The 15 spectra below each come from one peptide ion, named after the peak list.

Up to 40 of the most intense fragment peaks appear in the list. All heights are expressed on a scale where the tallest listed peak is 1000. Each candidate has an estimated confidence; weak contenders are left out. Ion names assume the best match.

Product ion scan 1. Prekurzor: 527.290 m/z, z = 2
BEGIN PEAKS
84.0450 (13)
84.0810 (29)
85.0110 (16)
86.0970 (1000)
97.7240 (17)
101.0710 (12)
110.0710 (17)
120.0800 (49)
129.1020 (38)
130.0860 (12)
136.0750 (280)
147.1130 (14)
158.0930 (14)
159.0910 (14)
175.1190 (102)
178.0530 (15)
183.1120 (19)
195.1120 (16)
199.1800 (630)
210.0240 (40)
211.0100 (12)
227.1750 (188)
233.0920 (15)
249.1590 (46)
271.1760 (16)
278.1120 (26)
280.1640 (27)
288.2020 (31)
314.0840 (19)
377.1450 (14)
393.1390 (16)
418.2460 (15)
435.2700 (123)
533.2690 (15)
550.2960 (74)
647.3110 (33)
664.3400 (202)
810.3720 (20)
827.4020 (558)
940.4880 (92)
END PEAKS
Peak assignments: 86.0970 imm(L/I); 120.0800 imm(F); 136.0750 imm(Y); 158.0930 y1-17; 175.1190 y1; 199.1800 a2; 227.1750 b2; 271.1760 y2-17; 278.1120 int. YN; 288.2020 y2; 377.1450 int. NDF; 393.1390 int. YND; 418.2460 y3-17; 435.2700 y3; 533.2690 y4-17; 550.2960 y4; 647.3110 y5-17; 664.3400 y5; 810.3720 y6-17; 827.4020 y6; 940.4880 y7
Best hit: LLYNDFLR
Confidence in the match: almost certain
Modified residues: none
Order taken from the database: none

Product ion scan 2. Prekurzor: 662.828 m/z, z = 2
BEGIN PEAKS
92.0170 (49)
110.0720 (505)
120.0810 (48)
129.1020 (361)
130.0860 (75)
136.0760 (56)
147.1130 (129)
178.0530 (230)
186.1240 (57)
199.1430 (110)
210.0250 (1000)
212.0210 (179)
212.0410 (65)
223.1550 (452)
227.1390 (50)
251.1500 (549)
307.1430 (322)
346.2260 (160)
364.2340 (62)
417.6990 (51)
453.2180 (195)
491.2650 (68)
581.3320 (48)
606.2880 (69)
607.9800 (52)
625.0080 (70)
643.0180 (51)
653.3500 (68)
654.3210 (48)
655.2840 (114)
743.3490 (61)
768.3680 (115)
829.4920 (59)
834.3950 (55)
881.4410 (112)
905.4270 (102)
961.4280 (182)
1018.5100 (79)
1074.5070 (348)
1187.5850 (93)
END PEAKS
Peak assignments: 110.0720 imm(H); 129.1020 y1-18; 130.0860 y1-17; 147.1130 y1; 223.1550 a2; 251.1500 b2; 307.1430 y2; 346.2260 b3-18; 364.2340 b3; 417.6990 b7(2+); 453.2180 b8(2+); 491.2650 y4; 606.2880 y5; 654.3210 precursor-17(2+); 743.3490 y6; 834.3950 b7; 905.4270 b8; 961.4280 y8; 1018.5100 b9; 1074.5070 y9; 1187.5850 y10
Best hit: HLLSMHDAIC[Carbamidomethyl]K
Confidence in the match: almost certain
Modified residues: carbamidomethylation on C10
Order taken from the database: S4-M5

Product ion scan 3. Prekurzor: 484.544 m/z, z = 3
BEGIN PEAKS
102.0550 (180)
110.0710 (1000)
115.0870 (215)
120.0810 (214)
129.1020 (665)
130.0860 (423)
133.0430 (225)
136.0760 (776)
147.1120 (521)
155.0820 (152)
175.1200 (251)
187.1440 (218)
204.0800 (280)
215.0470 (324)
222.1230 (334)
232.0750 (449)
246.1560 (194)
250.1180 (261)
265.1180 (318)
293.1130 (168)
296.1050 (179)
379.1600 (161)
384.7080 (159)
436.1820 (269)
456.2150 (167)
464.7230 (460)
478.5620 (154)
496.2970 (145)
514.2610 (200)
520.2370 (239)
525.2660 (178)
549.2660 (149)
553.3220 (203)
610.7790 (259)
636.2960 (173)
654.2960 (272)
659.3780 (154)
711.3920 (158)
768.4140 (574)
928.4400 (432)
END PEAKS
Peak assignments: 102.0550 imm(E); 110.0710 imm(H); 133.0430 imm(C(cam)); 136.0760 imm(Y); 175.1200 y1; 204.0800 a2; 232.0750 b2; 246.1560 y2; 265.1180 int. YE-28; 293.1130 int. YE; 384.7080 y8(2+); 456.2150 y9-17(2+); 464.7230 y9(2+); 496.2970 y4; 520.2370 y10-18(2+); 553.3220 y5; 610.7790 y11(2+); 711.3920 y7; 768.4140 y8; 928.4400 y9
Best hit: AC[Carbamidomethyl]YEC[Carbamidomethyl]GGTGHLAR
Confidence in the match: almost certain
Modified residues: carbamidomethylation on C2 and carbamidomethylation on C5
Order taken from the database: A1-C2, Y3-E4, G7-T8, H10-L11

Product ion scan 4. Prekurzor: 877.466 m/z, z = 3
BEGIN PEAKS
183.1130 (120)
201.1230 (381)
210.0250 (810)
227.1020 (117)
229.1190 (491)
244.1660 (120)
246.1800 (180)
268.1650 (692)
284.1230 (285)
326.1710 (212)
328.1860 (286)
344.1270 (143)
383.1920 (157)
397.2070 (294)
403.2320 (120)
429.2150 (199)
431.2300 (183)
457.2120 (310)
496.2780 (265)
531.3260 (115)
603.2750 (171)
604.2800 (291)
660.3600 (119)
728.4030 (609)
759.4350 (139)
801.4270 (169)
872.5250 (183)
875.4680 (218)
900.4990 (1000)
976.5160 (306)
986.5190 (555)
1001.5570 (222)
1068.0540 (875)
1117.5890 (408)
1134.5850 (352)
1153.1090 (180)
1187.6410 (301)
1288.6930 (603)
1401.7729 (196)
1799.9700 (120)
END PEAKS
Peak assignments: 201.1230 a2; 229.1190 b2; 246.1800 y2; 268.1650 int. PAV; 284.1230 int. DPA; 326.1710 b3; 383.1920 int. DPAV; 397.2070 b4; 429.2150 int. WEI; 431.2300 int. PAVY; 496.2780 b5; 531.3260 y4; 603.2750 int. PAVYGD; 660.3600 y5; 759.4350 y6; 801.4270 y21(3+); 872.5250 y7; 900.4990 y15(2+); 986.5190 y17(2+); 1001.5570 y8; 1068.0540 y18(2+); 1117.5890 y19(2+); 1153.1090 y20(2+); 1187.6410 y9; 1288.6930 y10; 1401.7729 y11; 1799.9700 y15
Best hit: LDPAVYGDPTSLITWEIVEREVK
Confidence in the match: almost certain
Modified residues: none
Order taken from the database: L1-D2, G7-D8, P9-L12, R20-E21, V22-K23

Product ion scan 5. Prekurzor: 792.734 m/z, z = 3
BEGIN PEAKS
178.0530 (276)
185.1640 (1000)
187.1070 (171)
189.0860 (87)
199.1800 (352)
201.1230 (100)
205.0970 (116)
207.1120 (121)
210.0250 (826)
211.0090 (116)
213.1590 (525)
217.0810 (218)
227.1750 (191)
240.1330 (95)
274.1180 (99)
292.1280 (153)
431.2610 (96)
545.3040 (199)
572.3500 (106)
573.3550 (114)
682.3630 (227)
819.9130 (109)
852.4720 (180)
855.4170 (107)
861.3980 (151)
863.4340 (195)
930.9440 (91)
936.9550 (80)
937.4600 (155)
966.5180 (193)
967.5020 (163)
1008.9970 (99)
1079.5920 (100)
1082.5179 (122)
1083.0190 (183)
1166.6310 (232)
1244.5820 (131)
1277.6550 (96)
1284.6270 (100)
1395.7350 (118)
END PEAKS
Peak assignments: 185.1640 a2; 201.1230 int. SL; 205.0970 int. FG; 213.1590 b2; 274.1180 int. FGS-18; 292.1280 int. FGS; 431.2610 y4; 545.3040 y5; 682.3630 y6; 819.9130 y16(2+); 852.4720 y8; 863.4340 y17(2+); 936.9550 y18(2+); 937.4600 y18(2+) isotope; 966.5180 y9; 1008.9970 y20(2+); 1079.5920 y10; 1082.5179 b11; 1166.6310 y11; 1277.6550 y12-17; 1395.7350 y13
Best hit: LVFGSFSGDATQSLNGLHNGNLK
Confidence in the match: almost certain
Modified residues: none
Order taken from the database: L1-V2, G4-S5, G8-A10, G16-L17, G20-K23

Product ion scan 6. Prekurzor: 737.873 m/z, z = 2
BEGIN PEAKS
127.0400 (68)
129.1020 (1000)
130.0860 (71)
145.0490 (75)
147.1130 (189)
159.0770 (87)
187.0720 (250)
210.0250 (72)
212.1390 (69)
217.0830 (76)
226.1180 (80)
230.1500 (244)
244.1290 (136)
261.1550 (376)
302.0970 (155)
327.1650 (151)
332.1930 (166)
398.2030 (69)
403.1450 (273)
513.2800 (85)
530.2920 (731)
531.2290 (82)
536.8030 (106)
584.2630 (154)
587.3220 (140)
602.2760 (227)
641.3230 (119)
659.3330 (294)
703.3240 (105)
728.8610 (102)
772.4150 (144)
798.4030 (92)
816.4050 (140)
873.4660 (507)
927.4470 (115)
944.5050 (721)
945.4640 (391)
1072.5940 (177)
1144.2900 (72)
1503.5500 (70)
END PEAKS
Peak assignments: 129.1020 y1-18; 130.0860 y1-17; 147.1130 y1; 159.0770 a2; 187.0720 b2; 212.1390 int. TK-18; 217.0830 int. DT; 230.1500 int. TK; 244.1290 y2-17; 261.1550 y2; 302.0970 b3; 332.1930 y3; 403.1450 b4; 530.2920 y5; 536.8030 y10(2+); 584.2630 b6-18; 587.3220 y11(2+); 602.2760 b6; 641.3230 y6-18; 659.3330 y6; 703.3240 b7; 728.8610 precursor-18(2+); 772.4150 y7; 798.4030 b8-18; 816.4050 b8; 873.4660 y8; 927.4470 b9-18; 944.5050 y9; 945.4640 b9; 1072.5940 y10
Best hit: GEDTKATIEPTANK
Confidence in the match: almost certain
Modified residues: none
Order taken from the database: G1-E2, P10-T11

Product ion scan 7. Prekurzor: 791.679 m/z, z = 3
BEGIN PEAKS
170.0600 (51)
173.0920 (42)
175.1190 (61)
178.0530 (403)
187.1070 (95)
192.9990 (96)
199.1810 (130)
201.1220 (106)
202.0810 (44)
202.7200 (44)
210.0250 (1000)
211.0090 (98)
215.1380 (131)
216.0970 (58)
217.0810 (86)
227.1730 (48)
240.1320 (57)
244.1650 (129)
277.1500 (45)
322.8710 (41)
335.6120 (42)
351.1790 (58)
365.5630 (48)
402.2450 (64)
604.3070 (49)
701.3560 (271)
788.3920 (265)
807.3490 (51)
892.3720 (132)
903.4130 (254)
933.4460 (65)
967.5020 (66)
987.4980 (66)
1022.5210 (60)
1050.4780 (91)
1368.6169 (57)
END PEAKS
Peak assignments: 175.1190 y1; 199.1810 a2; 227.1730 b2; 351.1790 y6(2+); 402.2450 y3; 604.3070 y5; 701.3560 y6; 788.3920 y7; 892.3720 b8; 903.4130 y8; 1050.4780 y9
Best hit: LISDC[Carbamidomethyl]SSEIASC[Carbamidomethyl]FDSPSDNLR
Confidence in the match: highly likely
Modified residues: carbamidomethylation on C5 and carbamidomethylation on C12
Order taken from the database: S3-E8, I9-C12, S17-D18, N19-L20

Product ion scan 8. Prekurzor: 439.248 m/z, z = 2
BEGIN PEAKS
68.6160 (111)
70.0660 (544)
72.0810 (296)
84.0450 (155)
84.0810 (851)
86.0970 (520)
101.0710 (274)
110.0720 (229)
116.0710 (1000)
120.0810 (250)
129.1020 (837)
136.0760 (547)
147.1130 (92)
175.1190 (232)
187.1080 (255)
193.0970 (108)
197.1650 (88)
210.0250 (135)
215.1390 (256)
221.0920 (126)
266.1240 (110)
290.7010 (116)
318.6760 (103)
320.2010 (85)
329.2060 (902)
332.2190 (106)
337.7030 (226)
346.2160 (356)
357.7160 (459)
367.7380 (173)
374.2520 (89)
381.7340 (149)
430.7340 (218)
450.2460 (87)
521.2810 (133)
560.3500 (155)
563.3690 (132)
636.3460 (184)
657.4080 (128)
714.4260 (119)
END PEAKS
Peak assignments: 70.0660 imm(P); 84.0810 imm(K-17); 86.0970 imm(L/I); 136.0760 imm(Y); 175.1190 y1; 193.0970 a2; 221.0920 b2; 320.2010 y6-18(2+); 329.2060 y6(2+); 357.7160 y7(2+); 430.7340 precursor-17(2+); 560.3500 y5; 657.4080 y6; 714.4260 y7
Best hit: YGPGSLKR
Confidence in the match: almost certain
Modified residues: none
Order taken from the database: G4-K7

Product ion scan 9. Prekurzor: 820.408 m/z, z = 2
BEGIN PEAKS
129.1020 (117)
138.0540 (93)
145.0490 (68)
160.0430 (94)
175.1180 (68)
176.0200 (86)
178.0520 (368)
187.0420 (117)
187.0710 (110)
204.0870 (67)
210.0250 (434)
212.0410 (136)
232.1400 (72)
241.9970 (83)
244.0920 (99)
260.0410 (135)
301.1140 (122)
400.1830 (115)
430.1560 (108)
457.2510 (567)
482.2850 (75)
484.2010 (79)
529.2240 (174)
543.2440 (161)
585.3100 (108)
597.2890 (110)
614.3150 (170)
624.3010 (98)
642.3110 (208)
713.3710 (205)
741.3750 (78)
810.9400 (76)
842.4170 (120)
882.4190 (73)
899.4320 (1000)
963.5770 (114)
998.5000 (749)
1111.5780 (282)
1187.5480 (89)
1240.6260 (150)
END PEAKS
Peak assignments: 129.1020 a2; 175.1180 y1; 187.0710 int. GE; 232.1400 y2; 244.0920 int. GGE; 301.1140 int. GGGE; 400.1830 b5; 457.2510 y4; 529.2240 b6; 585.3100 y5; 614.3150 a7; 624.3010 b7-18; 642.3110 b7; 713.3710 y6; 741.3750 b8; 842.4170 y7; 899.4320 y8; 998.5000 y9; 1111.5780 y10; 1240.6260 y11
Best hit: VGGGEEIVGEQQPQGR
Confidence in the match: almost certain
Modified residues: none
Order taken from the database: V1-E5, P13-Q14

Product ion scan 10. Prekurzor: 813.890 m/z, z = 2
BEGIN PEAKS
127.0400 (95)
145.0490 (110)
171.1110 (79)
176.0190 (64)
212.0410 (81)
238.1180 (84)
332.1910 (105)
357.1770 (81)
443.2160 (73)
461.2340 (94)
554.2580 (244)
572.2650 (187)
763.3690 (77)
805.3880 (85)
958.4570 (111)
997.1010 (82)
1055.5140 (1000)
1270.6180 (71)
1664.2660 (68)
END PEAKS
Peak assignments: 171.1110 a2; 238.1180 b3-18; 332.1910 y3; 357.1770 b4; 461.2340 y4; 554.2580 b6-18; 572.2650 b6; 763.3690 y16(2+); 805.3880 precursor-17(2+); 958.4570 y10; 1055.5140 y11; 1270.6180 y13
Best hit: TPGTSQPGPANASEGQK
Confidence in the match: highly likely
Modified residues: none
Order taken from the database: P2-T4, S5-Q6, G8-S13, G15-K17

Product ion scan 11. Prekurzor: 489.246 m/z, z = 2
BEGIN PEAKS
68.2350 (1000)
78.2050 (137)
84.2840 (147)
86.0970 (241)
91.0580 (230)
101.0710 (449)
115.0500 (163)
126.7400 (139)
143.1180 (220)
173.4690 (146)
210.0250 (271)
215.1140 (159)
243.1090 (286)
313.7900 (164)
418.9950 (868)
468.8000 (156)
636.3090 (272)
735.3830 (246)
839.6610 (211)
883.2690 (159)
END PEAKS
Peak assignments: 101.0710 imm(Q); 115.0500 b2; 215.1140 a3; 243.1090 b3; 636.3090 y6; 735.3830 y7
Best hit: GGQVGSVSMR
Confidence in the match: highly likely
Modified residues: none
Order taken from the database: G5-R10

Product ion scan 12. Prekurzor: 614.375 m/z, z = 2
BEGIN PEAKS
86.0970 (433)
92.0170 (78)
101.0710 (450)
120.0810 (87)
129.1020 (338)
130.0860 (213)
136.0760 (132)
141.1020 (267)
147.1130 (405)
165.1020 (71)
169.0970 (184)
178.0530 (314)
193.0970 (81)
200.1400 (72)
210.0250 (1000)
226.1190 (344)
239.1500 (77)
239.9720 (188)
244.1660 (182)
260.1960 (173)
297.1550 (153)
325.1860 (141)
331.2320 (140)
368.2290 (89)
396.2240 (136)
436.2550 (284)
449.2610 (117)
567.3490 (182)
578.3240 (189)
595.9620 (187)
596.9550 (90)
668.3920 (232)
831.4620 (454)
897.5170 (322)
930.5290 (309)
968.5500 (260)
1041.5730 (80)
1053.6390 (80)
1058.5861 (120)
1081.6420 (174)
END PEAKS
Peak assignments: 86.0970 imm(L/I); 129.1020 y1-18; 130.0860 y1-17; 147.1130 y1; 239.1500 b2-17; 260.1960 y2; 331.2320 y3; 449.2610 b8(2+); 897.5170 b8; 968.5500 b9; 1053.6390 a10; 1081.6420 b10
Best hit: VRISVLNDALK
Confidence in the match: highly likely
Modified residues: none
Taxon: Arabidopsis thaliana
Order taken from the database: V1-D8

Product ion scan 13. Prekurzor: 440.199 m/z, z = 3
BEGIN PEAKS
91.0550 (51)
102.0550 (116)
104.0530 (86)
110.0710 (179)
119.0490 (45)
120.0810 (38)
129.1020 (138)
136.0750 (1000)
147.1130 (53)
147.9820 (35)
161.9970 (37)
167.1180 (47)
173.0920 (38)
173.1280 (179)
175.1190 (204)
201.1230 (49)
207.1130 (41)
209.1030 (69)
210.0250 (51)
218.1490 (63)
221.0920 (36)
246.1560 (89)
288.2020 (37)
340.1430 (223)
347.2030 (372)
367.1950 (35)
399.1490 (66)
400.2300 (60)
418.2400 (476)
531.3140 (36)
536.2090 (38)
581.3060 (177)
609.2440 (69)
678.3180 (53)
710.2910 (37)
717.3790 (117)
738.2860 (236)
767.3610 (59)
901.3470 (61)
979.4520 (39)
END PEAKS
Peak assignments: 102.0550 imm(E); 104.0530 imm(M); 110.0710 imm(H); 136.0750 imm(Y); 173.0920 int. AT; 175.1190 y1; 209.1030 int. AH; 246.1560 y2; 340.1430 b3; 347.2030 y3; 399.1490 int. PDGE; 400.2300 y4-18; 418.2400 y4; 581.3060 y5; 609.2440 b6; 710.2910 a7; 738.2860 b7; 767.3610 y7; 901.3470 b8; 979.4520 y9
Best hit: MAHPDGEYATAR
Confidence in the match: almost certain
Modified residues: none
Order taken from the database: M1-H3, P4-D5

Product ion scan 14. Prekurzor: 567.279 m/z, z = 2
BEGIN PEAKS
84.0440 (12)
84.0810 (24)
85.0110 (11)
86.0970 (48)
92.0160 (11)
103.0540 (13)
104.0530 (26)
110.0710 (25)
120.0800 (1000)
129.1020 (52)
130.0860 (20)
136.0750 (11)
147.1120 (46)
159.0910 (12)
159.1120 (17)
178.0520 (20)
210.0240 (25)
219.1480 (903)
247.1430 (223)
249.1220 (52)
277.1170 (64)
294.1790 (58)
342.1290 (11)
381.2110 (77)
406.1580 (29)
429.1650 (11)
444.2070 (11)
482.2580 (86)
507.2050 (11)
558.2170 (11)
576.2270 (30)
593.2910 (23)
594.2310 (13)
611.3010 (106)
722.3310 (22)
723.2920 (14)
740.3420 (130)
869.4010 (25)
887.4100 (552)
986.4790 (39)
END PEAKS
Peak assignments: 84.0440 imm(E-18); 84.0810 imm(K-17); 120.0800 imm(F); 129.1020 y1-18; 130.0860 y1-17; 147.1120 y1; 219.1480 a2; 247.1430 b2; 249.1220 int. FE-28; 277.1170 int. FE; 294.1790 y2; 381.2110 y3; 406.1580 int. FEE; 444.2070 y7(2+); 482.2580 y4; 507.2050 int. FEET; 593.2910 y5-18; 611.3010 y5; 722.3310 y6-18; 740.3420 y6; 869.4010 y7-18; 887.4100 y7; 986.4790 y8
Best hit: FVFEETSFK
Confidence in the match: almost certain
Modified residues: none
Order taken from the database: none

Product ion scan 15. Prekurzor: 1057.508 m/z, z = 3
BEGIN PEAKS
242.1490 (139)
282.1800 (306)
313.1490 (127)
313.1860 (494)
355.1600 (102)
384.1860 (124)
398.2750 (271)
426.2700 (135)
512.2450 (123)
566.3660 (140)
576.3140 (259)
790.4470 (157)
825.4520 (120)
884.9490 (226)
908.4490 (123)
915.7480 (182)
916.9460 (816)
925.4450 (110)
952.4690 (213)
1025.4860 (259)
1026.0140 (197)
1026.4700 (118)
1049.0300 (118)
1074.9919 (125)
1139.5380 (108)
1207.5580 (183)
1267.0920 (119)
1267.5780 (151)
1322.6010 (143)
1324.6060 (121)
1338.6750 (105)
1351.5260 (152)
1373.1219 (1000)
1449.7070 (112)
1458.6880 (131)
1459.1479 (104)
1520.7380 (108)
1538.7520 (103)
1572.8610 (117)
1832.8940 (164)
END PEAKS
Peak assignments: 242.1490 int. ALG; 313.1860 b4; 398.2750 a5; 426.2700 b5; 1074.9919 y19(2+); 1207.5580 y10; 1267.0920 y22(2+); 1322.6010 y11; 1324.6060 y23(2+); 1373.1219 y24(2+)
Best hit: AALGLPDQQQVAEEGIIDDEPMREGFEGR
Confidence in the match: highly likely
Modified residues: none
Order taken from the database: A1-G4, V11-D18, E20-R29

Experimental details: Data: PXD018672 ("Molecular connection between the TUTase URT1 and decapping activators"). Sample species: Arabidopsis thaliana. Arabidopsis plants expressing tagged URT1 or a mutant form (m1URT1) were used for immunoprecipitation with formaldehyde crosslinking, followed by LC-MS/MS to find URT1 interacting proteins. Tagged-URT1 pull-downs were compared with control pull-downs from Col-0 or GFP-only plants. enzyme=trypsin.